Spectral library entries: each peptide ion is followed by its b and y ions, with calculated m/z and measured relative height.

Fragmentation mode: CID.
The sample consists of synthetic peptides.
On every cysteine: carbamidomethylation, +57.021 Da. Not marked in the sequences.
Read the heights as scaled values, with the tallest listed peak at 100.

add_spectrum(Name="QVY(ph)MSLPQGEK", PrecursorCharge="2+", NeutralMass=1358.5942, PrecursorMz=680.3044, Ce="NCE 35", x=np.array([333.177, 461.235, 471.164, 558.288, 566.741, 602.204, 616.275, 671.372, 689.236, 758.404, 802.320, 889.445, 1132.474, 1213.496]), intensity=np.array([2, 1, 1, 72, 3, 2, 3, 100, 1, 11, 3, 6, 10, 2]), assignment=["y3", "y4", "b3", "y5", "y9^2", "b4", "y10^2", "y6", "b5", "y7", "b6", "y8", "y9", "b10"])

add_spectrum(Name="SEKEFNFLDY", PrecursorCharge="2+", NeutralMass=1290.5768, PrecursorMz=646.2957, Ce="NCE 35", x=np.array([182.081, 217.082, 297.108, 311.148, 345.177, 368.169, 410.192, 441.703, 474.219, 498.245, 555.759, 557.261, 602.780, 621.288, 671.304, 735.331, 818.372, 882.399, 947.415, 995.483, 1075.510, 1110.510]), intensity=np.array([4, 6, 47, 2, 6, 1, 11, 3, 8, 13, 100, 30, 6, 28, 11, 23, 6, 30, 8, 63, 14, 43]), assignment=["y1", "b2", "y2", "b5^2", "b3", "b6^2", "y3", "b7^2", "b4", "b8^2", "b9^2", "y4", "y9^2", "b5", "y5", "b6", "y6", "b7", "y7", "b8", "y8", "b9"])

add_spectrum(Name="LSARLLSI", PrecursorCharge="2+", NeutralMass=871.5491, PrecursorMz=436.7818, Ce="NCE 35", x=np.array([132.102, 201.123, 219.134, 327.719, 332.218, 371.235, 380.240, 428.262, 541.346, 601.403, 654.430, 672.440, 741.462, 759.472]), intensity=np.array([12, 17, 58, 3, 3, 22, 4, 30, 10, 3, 100, 26, 40, 13]), assignment=["y1", "b2", "y2", "b6^2", "y3", "b7^2", "y7^2", "b4", "b5", "y5", "b6", "y6", "b7", "y7"])

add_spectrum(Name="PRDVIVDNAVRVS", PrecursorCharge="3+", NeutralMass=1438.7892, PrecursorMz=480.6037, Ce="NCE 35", x=np.array([185.098, 205.118, 230.648, 234.632, 266.166, 291.174, 323.188, 340.708, 361.219, 369.188, 380.701, 398.222, 430.235, 455.243, 460.288, 468.257, 486.777, 490.762, 531.325, 540.296, 581.341, 593.825, 618.346, 645.368, 667.881, 671.875, 680.409, 760.395, 795.436, 859.463, 909.479, 980.516]), intensity=np.array([2, 7, 4, 1, 1, 6, 11, 57, 36, 5, 23, 45, 18, 33, 100, 14, 1, 50, 34, 18, 41, 4, 37, 20, 34, 1, 25, 16, 10, 2, 1, 2]), assignment=["b3^2", "y2", "y4^2", "b4^2", "y5^2", "b5^2", "y6^2", "b6^2", "y3", "b3", "y7^2", "b7^2", "y8^2", "b8^2", "y4", "b4", "y9^2", "b9^2", "y5", "b10^2", "b5", "y11^2", "b11^2", "y6", "b12^2", "y12^2", "b6", "y7", "b7", "y8", "b8", "b9"])

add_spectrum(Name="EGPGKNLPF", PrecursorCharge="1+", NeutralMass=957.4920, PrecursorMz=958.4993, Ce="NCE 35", x=np.array([469.241, 583.283, 618.361, 675.382, 696.367, 772.435, 793.420, 829.457]), intensity=np.array([4, 4, 2, 1, 100, 18, 5, 22]), assignment=["b5", "b6", "y5", "y6", "b7", "y7", "b8", "y8"])

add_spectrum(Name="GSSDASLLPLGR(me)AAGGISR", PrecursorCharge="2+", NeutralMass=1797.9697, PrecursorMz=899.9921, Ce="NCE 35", x=np.array([486.291, 489.278, 534.817, 560.315, 591.359, 618.273, 631.352, 647.901, 691.417, 726.936, 731.357, 784.449, 828.410, 858.490, 871.481, 1068.627, 1168.632, 1181.711, 1239.669, 1310.706, 1367.728, 1537.833, 1624.865]), intensity=np.array([1, 2, 3, 3, 2, 1, 6, 1, 3, 100, 3, 6, 3, 2, 7, 4, 2, 1, 1, 2, 2, 1, 4]), assignment=["y10^2", "y5", "y11^2", "y6", "y12^2", "b7", "y7", "y13^2", "y14^2", "y15^2", "b8", "y16^2", "b9", "y9", "y18^2", "y11", "b12", "y12", "b13", "b14", "b15", "b17", "b18"])

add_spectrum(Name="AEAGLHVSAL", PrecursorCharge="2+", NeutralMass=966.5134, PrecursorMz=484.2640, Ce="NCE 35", x=np.array([201.087, 203.139, 272.124, 290.171, 329.146, 348.706, 383.198, 384.224, 389.239, 418.717, 442.230, 448.745, 526.298, 579.289, 639.382, 678.357, 696.404, 765.389, 767.441, 836.426]), intensity=np.array([49, 12, 11, 2, 4, 2, 4, 11, 8, 30, 7, 7, 15, 12, 6, 15, 26, 23, 100, 34]), assignment=["b2", "y2", "b3", "y3", "b4", "y7^2", "b8^2", "y8^2", "y4", "b9^2", "b5", "y9^2", "y5", "b6", "y6", "b7", "y7", "b8", "y8", "b9"])

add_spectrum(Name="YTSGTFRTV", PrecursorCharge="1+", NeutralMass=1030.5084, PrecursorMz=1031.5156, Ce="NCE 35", x=np.array([375.235, 510.219, 522.303, 623.351, 657.288, 680.373, 767.405, 813.389, 868.452, 914.437]), intensity=np.array([9, 4, 10, 4, 6, 14, 20, 100, 8, 44]), assignment=["y3", "b5", "y4", "y5", "b6", "y6", "y7", "b7", "y8", "b8"])

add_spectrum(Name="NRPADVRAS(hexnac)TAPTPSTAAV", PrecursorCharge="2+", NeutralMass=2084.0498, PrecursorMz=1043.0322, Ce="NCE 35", x=np.array([439.241, 545.293, 554.268, 653.337, 720.365, 743.393, 809.438, 814.430, 915.478, 984.493, 986.011, 1432.728, 1531.796, 1814.913]), intensity=np.array([2, 3, 64, 1, 2, 2, 8, 4, 3, 6, 3, 5, 100, 7]), assignment=["b4", "y6", "b5", "b6", "b12^2", "y8", "b7", "y9", "y10", "b18^2", "y18^2", "y13", "y14", "y17"])